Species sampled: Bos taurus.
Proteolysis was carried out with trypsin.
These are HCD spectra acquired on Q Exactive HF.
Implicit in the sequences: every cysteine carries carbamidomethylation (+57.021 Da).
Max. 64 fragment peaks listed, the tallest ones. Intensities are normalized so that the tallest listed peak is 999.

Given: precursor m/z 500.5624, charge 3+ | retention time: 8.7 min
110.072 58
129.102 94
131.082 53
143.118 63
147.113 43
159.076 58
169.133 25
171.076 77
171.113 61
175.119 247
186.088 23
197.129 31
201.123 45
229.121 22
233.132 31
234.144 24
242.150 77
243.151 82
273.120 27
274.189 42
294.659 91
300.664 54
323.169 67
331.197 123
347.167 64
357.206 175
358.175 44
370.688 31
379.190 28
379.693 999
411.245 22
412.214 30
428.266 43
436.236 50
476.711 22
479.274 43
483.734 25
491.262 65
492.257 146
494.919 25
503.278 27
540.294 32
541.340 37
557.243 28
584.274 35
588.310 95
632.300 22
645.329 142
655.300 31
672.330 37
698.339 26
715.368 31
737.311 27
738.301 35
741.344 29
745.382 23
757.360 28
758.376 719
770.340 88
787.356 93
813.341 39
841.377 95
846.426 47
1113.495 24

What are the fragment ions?
175.119 y1 +R | 274.189 y2 +V | 411.245 y3 +H | 540.294 y4 +E | 770.340 y6 +DD | 841.377 y7 +A | 1113.495 y10 +SGQ | 557.243 y10^2 | 159.076 b2 +SA | 476.711 y8-NH3^2 | 131.082 a2 | 110.072 imm(H)

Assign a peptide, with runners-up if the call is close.
SAVESGQADDEHVR
ID confidence: 99%

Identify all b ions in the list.
b2.